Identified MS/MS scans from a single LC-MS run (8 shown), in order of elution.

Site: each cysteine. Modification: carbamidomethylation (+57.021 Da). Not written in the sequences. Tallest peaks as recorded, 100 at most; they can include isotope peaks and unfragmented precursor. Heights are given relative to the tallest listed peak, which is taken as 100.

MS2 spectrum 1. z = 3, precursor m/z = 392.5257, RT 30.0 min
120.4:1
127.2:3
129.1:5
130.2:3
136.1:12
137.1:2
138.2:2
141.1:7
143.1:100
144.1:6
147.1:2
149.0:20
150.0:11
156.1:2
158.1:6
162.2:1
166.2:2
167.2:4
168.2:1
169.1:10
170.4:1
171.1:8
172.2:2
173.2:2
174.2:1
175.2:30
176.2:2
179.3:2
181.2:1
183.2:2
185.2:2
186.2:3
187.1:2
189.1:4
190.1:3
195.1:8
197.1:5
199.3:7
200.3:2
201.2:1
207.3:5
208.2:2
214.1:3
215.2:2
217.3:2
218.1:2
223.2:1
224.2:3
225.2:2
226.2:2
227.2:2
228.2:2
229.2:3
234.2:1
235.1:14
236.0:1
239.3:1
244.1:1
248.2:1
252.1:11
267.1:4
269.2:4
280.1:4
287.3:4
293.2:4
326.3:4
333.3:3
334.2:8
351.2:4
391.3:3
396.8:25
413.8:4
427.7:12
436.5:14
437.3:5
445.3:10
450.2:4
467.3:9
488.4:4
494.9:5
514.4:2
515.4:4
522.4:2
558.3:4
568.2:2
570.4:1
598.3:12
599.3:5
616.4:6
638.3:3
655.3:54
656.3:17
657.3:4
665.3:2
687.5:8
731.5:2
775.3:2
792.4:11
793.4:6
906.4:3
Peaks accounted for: 143.1 -> a2; 655.3 -> y5; 175.2 -> y1; 396.8 -> y6++; 656.3 -> y5 iso1; 436.5 -> b8++; 598.3 -> y4; 427.7 -> b8-H2O++; 136.1 -> imm Y; 252.1 -> b3-H2O or b5-H2O++; 792.4 -> y6; 467.3 -> y3; 171.1 -> b2; 793.4 -> y6 iso1; 158.1 -> y1-NH3; 599.3 -> y4 iso1; 450.2 -> y3-NH3; 906.4 -> y7
Possible peptides:
* GIVNHGMYER (99%)
Bonds covered: 8 of 9

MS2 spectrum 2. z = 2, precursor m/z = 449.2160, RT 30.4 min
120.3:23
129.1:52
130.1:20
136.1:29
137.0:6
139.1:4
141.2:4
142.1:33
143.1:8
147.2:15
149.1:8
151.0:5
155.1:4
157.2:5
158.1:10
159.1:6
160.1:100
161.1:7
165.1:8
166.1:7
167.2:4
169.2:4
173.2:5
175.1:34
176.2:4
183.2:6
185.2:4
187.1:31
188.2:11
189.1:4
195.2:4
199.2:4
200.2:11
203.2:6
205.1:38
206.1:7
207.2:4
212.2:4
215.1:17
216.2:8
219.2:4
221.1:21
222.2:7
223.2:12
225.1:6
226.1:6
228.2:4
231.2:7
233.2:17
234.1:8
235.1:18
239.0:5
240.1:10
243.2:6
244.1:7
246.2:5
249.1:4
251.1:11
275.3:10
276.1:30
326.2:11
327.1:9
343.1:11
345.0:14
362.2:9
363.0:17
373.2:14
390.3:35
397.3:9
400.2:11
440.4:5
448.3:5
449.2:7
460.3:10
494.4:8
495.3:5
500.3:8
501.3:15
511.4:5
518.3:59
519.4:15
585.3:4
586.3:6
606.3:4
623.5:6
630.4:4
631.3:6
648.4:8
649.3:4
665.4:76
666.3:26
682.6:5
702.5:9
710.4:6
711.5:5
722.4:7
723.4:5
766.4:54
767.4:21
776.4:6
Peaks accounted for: 665.4 -> y5; 518.3 -> y4; 766.4 -> y6; 205.1 -> a2; 390.3 -> y3; 175.1 -> y1; 276.1 -> y2; 666.3 -> y5 iso1; 767.4 -> y6 iso1; 215.1 -> b2-H2O; 233.2 -> b2; 501.3 -> y4-NH3; 519.4 -> y4 iso1; 373.2 -> y3-NH3; 362.2 -> b3-H2O; 500.3 -> y4-H2O; 157.2 -> y1-H2O
Possible peptides:
* MTFQNTR (99%)
Bonds covered: 6 of 6

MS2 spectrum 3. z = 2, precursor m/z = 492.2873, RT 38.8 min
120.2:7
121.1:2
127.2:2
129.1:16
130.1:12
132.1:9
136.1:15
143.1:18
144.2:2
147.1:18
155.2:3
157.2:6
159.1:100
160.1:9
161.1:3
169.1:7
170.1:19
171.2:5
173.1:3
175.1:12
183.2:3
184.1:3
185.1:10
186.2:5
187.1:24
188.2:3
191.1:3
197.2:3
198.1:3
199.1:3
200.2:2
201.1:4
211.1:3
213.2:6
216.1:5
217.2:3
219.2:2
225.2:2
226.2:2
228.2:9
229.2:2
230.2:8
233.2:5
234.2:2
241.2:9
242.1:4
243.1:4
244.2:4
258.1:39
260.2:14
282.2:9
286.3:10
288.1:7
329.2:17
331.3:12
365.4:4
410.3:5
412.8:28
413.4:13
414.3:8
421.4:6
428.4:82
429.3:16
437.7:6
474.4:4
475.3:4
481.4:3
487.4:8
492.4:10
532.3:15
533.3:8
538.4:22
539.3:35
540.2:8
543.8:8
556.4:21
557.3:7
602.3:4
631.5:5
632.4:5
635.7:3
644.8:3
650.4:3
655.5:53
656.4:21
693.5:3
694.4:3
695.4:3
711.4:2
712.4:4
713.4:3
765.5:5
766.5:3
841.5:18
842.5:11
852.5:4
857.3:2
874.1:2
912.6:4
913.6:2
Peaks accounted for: 159.1 -> imm W; 428.4 -> y4; 655.5 -> y6; 539.3 -> b5-NH3 or y5-NH3; 538.4 -> b5-H2O or y5-H2O; 556.4 -> y5; 656.4 -> y6 iso1; 143.1 -> b2; 841.5 -> y7; 147.1 -> y1; 329.2 -> b3; 129.1 -> y1-H2O; 429.3 -> y4 iso1; 260.2 -> y2; 331.3 -> y3; 842.5 -> y7 iso1; 557.3 -> y5 iso1; 912.6 -> y8; 913.6 -> y8 iso1
Possible peptides:
* AAWVQPALK (99%)
Bonds covered: 8 of 8

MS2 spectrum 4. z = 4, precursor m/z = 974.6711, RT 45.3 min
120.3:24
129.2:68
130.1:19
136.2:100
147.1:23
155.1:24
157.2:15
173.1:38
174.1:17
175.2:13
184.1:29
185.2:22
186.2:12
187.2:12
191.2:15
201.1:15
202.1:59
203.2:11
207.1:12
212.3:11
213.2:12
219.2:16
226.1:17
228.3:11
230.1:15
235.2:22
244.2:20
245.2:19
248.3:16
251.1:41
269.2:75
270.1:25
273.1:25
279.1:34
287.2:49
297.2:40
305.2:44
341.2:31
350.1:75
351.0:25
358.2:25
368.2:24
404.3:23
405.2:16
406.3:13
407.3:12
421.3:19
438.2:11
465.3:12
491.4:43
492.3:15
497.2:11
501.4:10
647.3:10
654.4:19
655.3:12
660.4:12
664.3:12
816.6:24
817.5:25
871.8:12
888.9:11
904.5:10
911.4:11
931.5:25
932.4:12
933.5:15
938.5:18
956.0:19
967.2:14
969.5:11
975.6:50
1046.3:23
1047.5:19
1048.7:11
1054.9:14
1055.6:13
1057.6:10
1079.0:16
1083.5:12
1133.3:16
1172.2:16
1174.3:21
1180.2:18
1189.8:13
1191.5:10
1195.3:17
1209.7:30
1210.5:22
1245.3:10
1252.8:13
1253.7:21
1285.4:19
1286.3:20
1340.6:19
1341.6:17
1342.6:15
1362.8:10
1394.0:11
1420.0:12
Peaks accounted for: 136.2 -> imm Y; 129.2 -> y1-H2O; 202.1 -> b3; 287.2 -> y3-H2O or a4; 305.2 -> y3; 491.4 -> y5; 297.2 -> b4-H2O; 1209.7 -> y10; 184.1 -> b3-H2O; 931.5 -> y8; 358.2 -> a5; 817.5 -> y7; 816.6 -> y13++; 120.3 -> imm F; 368.2 -> b5-H2O or b8++; 404.3 -> y4; 147.1 -> y1; 1210.5 -> y10 iso1; 1340.6 -> y11; 654.4 -> y6; 1341.6 -> y11 iso1; 248.3 -> y2; 1133.3 -> b21++; 492.3 -> y5 iso1; 664.3 -> b7; 932.4 -> y8 iso1; 501.4 -> b6
Possible peptides:
* GGSIADYAFNDSDPEKM(ox)TAYDKYMYDNYYSVGTK (90%)
* GGSIADYAFNDSDPEKMTAYDKYM(ox)YDNYYSVGTK (5%)
Positional isomers that this scan does not fully resolve.
Bonds covered: 14 of 33

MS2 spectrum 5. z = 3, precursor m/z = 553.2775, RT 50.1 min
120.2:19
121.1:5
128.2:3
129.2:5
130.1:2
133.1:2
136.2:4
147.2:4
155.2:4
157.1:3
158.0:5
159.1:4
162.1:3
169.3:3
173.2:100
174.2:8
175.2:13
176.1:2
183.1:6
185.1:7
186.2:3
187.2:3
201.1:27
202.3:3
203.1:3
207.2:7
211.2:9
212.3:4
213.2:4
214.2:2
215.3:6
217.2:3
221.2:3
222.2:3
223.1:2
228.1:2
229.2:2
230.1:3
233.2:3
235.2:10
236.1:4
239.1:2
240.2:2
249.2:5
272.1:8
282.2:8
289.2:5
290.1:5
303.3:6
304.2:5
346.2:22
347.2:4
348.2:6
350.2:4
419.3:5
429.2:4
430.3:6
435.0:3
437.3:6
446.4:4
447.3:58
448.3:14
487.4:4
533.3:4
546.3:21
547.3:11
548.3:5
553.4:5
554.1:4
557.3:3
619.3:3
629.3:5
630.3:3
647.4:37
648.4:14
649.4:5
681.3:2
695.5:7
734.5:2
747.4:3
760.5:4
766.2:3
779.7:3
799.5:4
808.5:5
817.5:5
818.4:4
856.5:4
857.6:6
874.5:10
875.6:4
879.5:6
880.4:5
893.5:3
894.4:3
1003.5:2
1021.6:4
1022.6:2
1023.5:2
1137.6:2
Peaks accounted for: 173.2 -> a2; 447.3 -> y4; 647.4 -> y6; 201.1 -> b2; 346.2 -> y3; 546.3 -> y5; 120.2 -> imm F; 648.4 -> y6 iso1; 448.3 -> y4 iso1; 175.2 -> y1; 874.5 -> y9; 272.1 -> y2-NH3; 430.3 -> y4-NH3; 183.1 -> b2-H2O; 348.2 -> b3; 817.5 -> y8; 289.2 -> y2; 629.3 -> y6-H2O; 875.6 -> y9 iso1; 1021.6 -> y10; 760.5 -> y7; 157.1 -> y1-H2O; 619.3 -> b6-H2O; 1022.6 -> y10 iso1
Possible peptides:
* SIFSSDFGGLTVTGNR (99%)
Bonds covered: 12 of 15

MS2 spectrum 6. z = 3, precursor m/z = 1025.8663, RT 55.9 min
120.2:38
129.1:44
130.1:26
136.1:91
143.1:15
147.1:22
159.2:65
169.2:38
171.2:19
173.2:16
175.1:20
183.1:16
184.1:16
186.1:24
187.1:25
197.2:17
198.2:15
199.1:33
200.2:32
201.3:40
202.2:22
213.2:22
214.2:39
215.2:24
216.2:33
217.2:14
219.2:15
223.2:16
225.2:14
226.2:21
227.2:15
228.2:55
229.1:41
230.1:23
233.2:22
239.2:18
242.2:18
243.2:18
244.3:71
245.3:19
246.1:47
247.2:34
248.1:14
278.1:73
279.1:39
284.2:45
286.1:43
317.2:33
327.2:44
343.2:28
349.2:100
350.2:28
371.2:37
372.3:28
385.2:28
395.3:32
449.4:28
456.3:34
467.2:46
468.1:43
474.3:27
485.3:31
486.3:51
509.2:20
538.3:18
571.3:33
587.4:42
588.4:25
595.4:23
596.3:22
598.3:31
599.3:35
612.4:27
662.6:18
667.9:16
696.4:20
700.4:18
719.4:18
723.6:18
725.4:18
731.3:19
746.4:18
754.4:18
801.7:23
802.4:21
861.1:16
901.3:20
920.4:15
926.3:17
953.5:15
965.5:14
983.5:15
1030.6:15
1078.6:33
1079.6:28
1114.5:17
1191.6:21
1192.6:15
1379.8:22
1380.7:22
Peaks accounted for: 136.1 -> imm Y; 244.3 -> y2; 159.2 -> a2; 129.1 -> y1-H2O; 587.4 -> y5; 1078.6 -> y9; 1079.6 -> y9 iso1; 187.1 -> b2; 801.7 -> y7; 1380.7 -> y12 iso1; 1379.8 -> y12; 147.1 -> y1; 1191.6 -> y10; 226.2 -> y2-H2O; 901.3 -> b9; 731.3 -> b7; 700.4 -> y6; 754.4 -> y13++; 1114.5 -> b11; 1192.6 -> y10 iso1
Possible peptides:
* EGDSNLDGIVNILDIQSTLNYTLSQKPK (99%)
Bonds covered: 13 of 27

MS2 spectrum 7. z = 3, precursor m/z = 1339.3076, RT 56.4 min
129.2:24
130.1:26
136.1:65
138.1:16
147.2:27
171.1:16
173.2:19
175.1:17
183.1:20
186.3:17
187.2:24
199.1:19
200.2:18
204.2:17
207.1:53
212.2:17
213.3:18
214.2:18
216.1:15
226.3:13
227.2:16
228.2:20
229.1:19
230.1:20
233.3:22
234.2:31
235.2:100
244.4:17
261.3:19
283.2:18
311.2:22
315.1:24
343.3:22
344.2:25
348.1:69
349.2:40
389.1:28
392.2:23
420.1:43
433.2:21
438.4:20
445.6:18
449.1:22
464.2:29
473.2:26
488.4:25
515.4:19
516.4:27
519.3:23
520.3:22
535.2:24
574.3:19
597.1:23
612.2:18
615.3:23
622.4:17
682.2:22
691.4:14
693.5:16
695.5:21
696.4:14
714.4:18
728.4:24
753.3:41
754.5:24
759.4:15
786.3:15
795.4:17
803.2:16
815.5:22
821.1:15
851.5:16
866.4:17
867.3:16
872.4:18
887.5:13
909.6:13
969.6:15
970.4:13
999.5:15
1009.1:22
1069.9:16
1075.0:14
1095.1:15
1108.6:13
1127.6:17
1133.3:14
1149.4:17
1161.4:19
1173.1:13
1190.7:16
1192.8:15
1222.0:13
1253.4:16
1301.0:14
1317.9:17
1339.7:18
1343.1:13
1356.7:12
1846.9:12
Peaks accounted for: 235.2 -> b2; 348.1 -> b3; 136.1 -> imm Y; 207.1 -> a2; 420.1 -> y4; 753.3 -> y7; 234.2 -> y2; 147.2 -> y1; 130.1 -> y1-NH3; 129.2 -> y1-H2O; 754.5 -> y7 iso1; 535.2 -> y5; 682.2 -> y6; 866.4 -> y8; 1127.6 -> y10; 216.1 -> y2-H2O
Possible peptides:
* AYLFTSESVSEGHPDKVADQISDALIDNFLAFDADSK (90%)
Bonds covered: 10 of 36

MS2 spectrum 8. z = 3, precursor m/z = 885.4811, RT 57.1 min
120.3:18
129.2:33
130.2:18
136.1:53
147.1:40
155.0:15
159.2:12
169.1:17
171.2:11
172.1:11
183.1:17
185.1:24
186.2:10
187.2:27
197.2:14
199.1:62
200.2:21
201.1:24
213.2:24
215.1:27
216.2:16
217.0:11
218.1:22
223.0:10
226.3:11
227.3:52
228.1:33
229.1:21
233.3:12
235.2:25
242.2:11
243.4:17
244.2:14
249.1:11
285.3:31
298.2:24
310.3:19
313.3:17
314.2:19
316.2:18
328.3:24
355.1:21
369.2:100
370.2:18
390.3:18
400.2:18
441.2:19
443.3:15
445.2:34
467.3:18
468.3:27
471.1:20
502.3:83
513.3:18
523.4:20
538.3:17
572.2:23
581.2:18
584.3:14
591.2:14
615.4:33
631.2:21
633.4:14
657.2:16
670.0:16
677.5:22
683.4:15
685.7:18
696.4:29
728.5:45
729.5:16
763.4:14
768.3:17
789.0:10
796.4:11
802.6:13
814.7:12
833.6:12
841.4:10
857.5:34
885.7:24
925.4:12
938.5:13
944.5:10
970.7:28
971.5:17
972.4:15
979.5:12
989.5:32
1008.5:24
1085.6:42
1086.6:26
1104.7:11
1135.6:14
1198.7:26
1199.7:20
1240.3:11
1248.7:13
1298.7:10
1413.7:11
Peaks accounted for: 502.3 -> y5; 199.1 -> a2; 136.1 -> imm Y; 227.3 -> b2; 728.5 -> y7; 1085.6 -> y10; 147.1 -> y1; 857.5 -> y8; 445.2 -> y4; 129.2 -> y1-H2O; 615.4 -> y6; 989.5 -> b9 or y19++; 970.7 -> y9; 1198.7 -> y11; 201.1 -> y2-NH3; 218.1 -> y2; 1199.7 -> y11 iso1; 314.2 -> y3-NH3; 390.3 -> b3; 729.5 -> y7 iso1; 833.6 -> y16++
Possible peptides:
* ILYAESPTNPGVDVIDLELLGNIAK (99%)
Bonds covered: 13 of 24

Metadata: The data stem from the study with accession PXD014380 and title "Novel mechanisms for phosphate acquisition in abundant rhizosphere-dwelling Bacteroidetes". Species: Flavobacterium sp. 316. Sample conditions: strain: DSM2064 (UW101); treatment: phosphate replete; dose: 1.4 mM KH2PO4; medium: Minimal A medium with glucose. Digestion: trypsin. Note that the instrument was Orbitrap Fusion ETD. Fragment m/z values are accurate only to about 0.5.